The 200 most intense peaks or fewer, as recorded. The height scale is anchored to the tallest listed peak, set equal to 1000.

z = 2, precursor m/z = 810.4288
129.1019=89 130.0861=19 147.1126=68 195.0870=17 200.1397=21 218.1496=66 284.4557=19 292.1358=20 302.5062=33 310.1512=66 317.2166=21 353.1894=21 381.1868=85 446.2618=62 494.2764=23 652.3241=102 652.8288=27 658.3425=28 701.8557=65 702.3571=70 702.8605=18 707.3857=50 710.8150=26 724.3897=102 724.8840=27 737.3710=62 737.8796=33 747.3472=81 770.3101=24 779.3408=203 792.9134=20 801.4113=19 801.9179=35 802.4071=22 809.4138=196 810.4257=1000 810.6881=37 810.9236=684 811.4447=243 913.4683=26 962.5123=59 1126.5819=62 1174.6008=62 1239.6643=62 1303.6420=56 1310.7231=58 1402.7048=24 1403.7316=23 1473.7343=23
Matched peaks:
y1 +K 147.1126
y2 +A 218.1496
y3 +V 317.2166
y4 +E 446.2618
y6 +PD 658.3425
y9 +PGT 913.4683
y11 +GR 1126.5819
y12 +L 1239.6643
y13 +A 1310.7231
y14^2 +H 724.3897
b3 +ATH 310.1512
b4 +A 381.1868
b5 +L 494.2764
b7 +GR 707.3857
b10 +PGT 962.5123
b12 +PD 1174.6008
b13 +E 1303.6420
b13^2 652.3241
b14 +V 1402.7048
b14^2 701.8557
b15 +A 1473.7343
b15^2 737.3710
y1-H2O 129.1019
y1-NH3 130.0861
y2-H2O 200.1397
b3-H2O 292.1358
precursor-H2O^2 801.4113
precursor-NH3^2 801.9179
precursor^2 810.4257
b13^2 13C 652.8288
b14^2 13C 702.3571
b14^2 13C2 702.8605
precursor^2 13C 810.9236
Leading candidate: ATHALGRPGTPDEVAK [99%]
Precursor mass error: +0.2 ppm
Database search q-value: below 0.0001
Protein's organism: Nasonia vitripennis
Neutral mass: 1618.843 Da

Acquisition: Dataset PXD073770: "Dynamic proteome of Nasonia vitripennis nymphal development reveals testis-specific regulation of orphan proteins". Organism of origin: Nasonia vitripennis. Digestion was done with trypsin. Acquired on Q Exactive HF.